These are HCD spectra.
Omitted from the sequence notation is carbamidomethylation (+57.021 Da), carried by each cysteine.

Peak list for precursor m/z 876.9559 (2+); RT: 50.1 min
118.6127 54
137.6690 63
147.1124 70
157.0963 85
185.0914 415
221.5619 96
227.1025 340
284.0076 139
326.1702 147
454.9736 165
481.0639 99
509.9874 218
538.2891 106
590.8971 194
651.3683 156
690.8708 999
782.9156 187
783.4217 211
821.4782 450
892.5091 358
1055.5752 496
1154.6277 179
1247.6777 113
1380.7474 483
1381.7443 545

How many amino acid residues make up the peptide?
16 residues.

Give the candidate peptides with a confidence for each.
STPSPEVYAGLIDLYK (confidence 99%)

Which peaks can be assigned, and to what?
y1+ +K: 147.1124
y4+ +DLY: 538.2891
y5+ +I: 651.3683
y7+ +GL: 821.4782
y8+ +A: 892.5091
y9+ +Y: 1055.5752
y10+ +V: 1154.6277
y12+ +PE: 1380.7474
y12++: 690.8708
y14++ +PS: 782.9156
PS-CO internal: 157.0963
PS internal: 185.0914
PE internal: 227.1025
PEV internal: 326.1702
y14++ iso1: 783.4217
y12+ iso1: 1381.7443

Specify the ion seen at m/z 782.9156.
m/z 782.9156 is labelled y14++, which refers to the last 14 residues (PSPEVYAGLIDLYK), charge 2+.